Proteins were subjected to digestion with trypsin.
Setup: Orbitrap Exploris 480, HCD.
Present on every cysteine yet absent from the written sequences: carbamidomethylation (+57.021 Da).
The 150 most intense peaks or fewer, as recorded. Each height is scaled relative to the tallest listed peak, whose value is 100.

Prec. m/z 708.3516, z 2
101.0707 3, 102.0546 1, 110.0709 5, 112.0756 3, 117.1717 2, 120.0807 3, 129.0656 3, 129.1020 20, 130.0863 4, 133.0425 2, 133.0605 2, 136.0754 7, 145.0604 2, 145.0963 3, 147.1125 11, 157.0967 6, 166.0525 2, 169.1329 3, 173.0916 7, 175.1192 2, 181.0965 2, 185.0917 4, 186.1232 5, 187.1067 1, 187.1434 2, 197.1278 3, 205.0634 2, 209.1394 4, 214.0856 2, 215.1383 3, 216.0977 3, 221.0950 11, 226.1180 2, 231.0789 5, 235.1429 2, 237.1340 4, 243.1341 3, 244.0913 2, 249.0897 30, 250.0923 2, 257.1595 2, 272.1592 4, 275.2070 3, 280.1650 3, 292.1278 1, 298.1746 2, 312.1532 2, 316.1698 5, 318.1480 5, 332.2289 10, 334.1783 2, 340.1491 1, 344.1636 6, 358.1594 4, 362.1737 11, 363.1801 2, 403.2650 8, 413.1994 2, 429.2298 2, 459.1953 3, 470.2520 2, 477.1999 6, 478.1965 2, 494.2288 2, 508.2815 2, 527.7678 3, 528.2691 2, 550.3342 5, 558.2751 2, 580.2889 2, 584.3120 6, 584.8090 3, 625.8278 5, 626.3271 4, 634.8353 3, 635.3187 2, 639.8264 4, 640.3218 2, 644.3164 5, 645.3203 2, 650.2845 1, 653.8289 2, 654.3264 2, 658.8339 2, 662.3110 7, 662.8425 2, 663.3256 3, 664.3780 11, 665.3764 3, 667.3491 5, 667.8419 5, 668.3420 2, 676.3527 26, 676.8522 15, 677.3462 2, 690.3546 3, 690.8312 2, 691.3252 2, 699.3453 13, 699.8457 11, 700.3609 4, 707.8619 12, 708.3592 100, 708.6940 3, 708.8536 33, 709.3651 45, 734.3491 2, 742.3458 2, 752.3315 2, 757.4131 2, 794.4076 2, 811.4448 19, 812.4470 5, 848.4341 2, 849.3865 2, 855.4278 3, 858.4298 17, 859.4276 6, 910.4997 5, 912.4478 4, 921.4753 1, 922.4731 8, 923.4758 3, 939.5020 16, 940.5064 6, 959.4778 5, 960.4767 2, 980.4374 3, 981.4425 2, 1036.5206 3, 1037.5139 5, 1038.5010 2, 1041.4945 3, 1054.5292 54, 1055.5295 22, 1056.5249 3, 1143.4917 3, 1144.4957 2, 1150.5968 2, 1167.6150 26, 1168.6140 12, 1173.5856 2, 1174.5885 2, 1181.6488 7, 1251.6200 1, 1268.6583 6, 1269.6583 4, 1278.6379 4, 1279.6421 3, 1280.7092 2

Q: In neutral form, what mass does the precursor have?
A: 1414.689 Da, i.e. (m/z − 1.00728) × 2.

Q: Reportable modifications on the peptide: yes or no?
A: Yes, report oxidation on M1.

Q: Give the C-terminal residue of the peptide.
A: Lysine, symbol K.

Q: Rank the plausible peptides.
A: M[Oxidation]TIDQFNFAGKK
P(correct): 99%

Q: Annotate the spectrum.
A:
1054.5292: y9
249.0897: b2
676.3527: p-64(2+)
1167.6150: y10
1055.5295: y9 isotope
129.1020: y1-18
811.4448: y7
939.5020: y8
676.8522: p-64(2+) isotope
699.3453: p-18(2+)
1168.6140: y10 isotope
699.8457: p-18(2+) isotope
221.0950: a2
362.1737: b3
147.1125: y1
664.3780: y6
332.2289: y3
922.4731: y8-17
403.2650: y4
940.5064: y8 isotope
1268.6583: y11
477.1999: b4
584.3120: y10(2+)
344.1636: b3-18
625.8278: y11-18(2+)
812.4470: y7 isotope
550.3342: y5
231.0789: b2-18
186.1232: int. GK
130.0863: y1-17
626.3271: y11-18(2+) isotope
1269.6583: y11 isotope
185.0917: b2-64
129.0656: int. AG
120.0807: immonium F
527.7678: y9(2+)
923.4758: y8-17 isotope
1036.5206: y9-18
197.1278: int. TI-18
101.0707: immonium Q
634.8353: y11(2+)
275.2070: y2
665.3764: y6 isotope
584.8090: y10(2+) isotope
215.1383: int. TI
1056.5249: y9 2nd isotope
216.0977: int. DQ-28
334.1783: a3
298.1746: b3-64
413.1994: b4-64
250.0923: b2 isotope
1150.5968: y10-17
187.1434: int. TI-28
257.1595: int. AGK
363.1801: b3 isotope
470.2520: y8(2+)
752.3315: b6
244.0913: int. DQ
528.2691: y9(2+) isotope

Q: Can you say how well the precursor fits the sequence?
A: The calculated m/z is 708.3530, so the error is -2.0 ppm.

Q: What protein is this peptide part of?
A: Phosphoglycerate kinase (pgk, A0A412Y6J1, Bacteroides intestinalis), residues 2 to 13.

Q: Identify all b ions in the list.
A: b2, b3, b4 and b6.